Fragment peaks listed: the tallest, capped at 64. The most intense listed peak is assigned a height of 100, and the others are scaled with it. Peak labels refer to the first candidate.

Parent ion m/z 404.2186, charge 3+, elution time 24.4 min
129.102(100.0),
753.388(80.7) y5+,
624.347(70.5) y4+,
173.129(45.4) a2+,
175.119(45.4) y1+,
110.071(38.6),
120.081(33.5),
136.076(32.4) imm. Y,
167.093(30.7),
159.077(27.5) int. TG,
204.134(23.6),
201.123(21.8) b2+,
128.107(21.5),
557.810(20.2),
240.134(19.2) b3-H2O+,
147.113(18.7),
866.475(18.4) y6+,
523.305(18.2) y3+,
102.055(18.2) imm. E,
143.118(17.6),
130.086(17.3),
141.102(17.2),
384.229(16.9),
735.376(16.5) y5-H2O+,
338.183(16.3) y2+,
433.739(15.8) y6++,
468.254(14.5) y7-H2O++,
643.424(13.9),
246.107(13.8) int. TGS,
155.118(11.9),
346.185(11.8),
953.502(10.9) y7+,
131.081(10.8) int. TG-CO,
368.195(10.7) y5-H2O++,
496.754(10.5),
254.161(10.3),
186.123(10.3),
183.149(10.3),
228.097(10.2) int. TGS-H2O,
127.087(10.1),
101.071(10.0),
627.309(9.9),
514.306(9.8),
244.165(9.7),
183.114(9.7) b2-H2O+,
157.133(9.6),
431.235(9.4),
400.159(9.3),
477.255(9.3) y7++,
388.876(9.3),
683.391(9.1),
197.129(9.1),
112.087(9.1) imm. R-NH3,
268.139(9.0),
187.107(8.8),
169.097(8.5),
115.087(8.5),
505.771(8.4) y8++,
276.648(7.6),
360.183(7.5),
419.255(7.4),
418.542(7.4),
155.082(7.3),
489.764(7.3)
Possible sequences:
#1 VTGSLETK[Carbamidomethyl]YR | high, 90%
Elemental formula: C52H87N15O18
Precursor error: -1.1 ppm
Bond coverage: 8 of 9
Protein: Non-selective voltage-gated ion channel VDAC1 (VDAC1, A0A9L0RQ54)
Taxon: Equus caballus
Observed mass: 1209.634 Da
Residues the ladder does not order: V1-T2

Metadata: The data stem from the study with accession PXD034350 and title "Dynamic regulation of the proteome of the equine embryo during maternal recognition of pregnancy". The specimen is from Equus caballus. The study examines how the proteome and transcriptome of the equine embryo change during maternal recognition of pregnancy. Embryos were collected by uterine flushing from mares on days 10 to 13 after ovulation, and proteins were compared mainly between small (≤5 mm) and large (≥7 mm) embryos. Embryo samples concentrated on 10K Amicon filters, short SDS-PAGE, in-gel reduction, alkylation, LysC and trypsin digestion; nano-LC on a 50 cm C18 EasySpray column coupled to a Q Exactive HF-X, data-dependent acquisition, MaxQuant analysis. Sample conditions: material: embryo (conceptus). Digest: trypsin. Ions fragmented via HCD.